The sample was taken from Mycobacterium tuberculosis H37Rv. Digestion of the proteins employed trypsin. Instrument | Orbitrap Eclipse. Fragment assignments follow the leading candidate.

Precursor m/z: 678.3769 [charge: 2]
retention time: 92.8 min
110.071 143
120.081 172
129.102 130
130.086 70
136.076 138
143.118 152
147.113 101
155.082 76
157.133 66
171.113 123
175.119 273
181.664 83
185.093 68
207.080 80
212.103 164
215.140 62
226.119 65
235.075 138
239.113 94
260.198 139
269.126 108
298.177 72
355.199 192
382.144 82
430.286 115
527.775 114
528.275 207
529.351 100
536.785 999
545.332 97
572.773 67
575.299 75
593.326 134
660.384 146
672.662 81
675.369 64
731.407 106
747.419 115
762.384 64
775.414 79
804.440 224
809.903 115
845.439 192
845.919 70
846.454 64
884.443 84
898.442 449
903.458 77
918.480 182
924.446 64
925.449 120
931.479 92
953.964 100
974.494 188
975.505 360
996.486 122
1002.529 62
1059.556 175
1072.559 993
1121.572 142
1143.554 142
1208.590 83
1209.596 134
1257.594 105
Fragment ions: y1 175.119, y5 529.351, y6 660.384, y7 747.419, y8 804.440, y9 918.480, y10 975.505, y11 1072.559, y11^2 536.785, y12^2 593.326, b2 171.113, y11-18^2 527.775, y11-17^2 528.275, a2 143.118, internal PG 155.082, internal PGN 269.126
Assignment: GLLPGNGSMVAALR
Probability: 99%
Elemental formula: C58H102N18O17S
Calculated mass: 1354.7391 Da
Error: +0.1 ppm
Cleavages seen: 9 of 13
Taxon: Mycobacterium tuberculosis
Measured neutral mass: 1354.739 Da
Stretches of unproven order: G1-L2, V10-L13
Probable second peptide in the scan: M(+15.99)SFENWDAVLK (2+), giving y1 147.113, b2 235.075, y2 260.198, b3 382.144, y5 545.332, y6 731.407, y8 974.494, y10 1208.590